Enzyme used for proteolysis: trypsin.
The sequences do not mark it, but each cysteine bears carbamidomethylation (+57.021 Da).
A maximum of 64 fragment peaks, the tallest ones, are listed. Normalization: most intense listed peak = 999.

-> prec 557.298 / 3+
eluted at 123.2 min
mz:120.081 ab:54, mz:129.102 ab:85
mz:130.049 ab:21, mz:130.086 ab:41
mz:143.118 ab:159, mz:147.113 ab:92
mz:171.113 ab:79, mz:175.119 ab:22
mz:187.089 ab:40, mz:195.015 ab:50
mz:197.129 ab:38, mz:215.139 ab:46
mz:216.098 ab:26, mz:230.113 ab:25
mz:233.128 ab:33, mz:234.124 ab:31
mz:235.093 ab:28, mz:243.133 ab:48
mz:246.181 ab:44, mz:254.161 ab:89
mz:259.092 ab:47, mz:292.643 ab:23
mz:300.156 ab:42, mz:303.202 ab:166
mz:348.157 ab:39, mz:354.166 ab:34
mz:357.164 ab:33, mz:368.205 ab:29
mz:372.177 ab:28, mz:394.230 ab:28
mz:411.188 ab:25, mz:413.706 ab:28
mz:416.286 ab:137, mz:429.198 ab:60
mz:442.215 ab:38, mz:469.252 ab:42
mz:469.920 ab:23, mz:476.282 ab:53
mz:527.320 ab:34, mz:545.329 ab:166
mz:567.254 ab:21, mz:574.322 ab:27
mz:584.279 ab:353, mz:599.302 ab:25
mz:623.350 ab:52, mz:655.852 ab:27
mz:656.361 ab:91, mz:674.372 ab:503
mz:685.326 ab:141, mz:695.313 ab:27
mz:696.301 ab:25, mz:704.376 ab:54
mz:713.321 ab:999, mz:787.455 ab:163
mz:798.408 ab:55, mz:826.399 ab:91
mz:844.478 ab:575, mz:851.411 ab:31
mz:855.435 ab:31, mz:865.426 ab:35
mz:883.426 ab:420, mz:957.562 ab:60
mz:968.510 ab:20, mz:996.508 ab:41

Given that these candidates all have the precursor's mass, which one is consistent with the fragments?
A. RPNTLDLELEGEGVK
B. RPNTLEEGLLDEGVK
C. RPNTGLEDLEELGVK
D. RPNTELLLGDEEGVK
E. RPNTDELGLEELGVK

E.

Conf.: 99%
Ions assigned: {"b6": 713.32, "y8": 844.48, "y6": 674.37, "b8": 883.43, "b5": 584.28, "y5": 545.33, "y3": 303.20, "y7": 787.46, "int(LG-CO)": 143.12, "a6": 685.33, "y4": 416.29, "y1": 147.11, "b7": 826.40, "y6-H2O": 656.36, "b2": 254.16, "y1-H2O": 129.10, "int(LG)": 171.11, "int(GLEE)": 429.20, "y9": 957.56, "a7": 798.41, "int(EL)": 243.13, "int(EE)": 259.09, "int(EL-CO)": 215.14, "y2": 246.18, "int(ELG)": 300.16, "b4": 469.25, "y1-NH3": 130.09, "b9": 996.51, "b6-H2O++": 348.16, "b8++": 442.22, "y5-H2O": 527.32, "int(LEE-H2O)": 354.17, "b6++": 357.16, "a8": 855.44, "b3": 368.21, "int(LEE)": 372.18, "y7++": 394.23, "b7++": 413.71, "b6-H2O": 695.31, "int(NT)": 216.10, "b6-NH3": 696.30, "b5++": 292.64, "b5-NH3": 567.25, "a9": 968.51}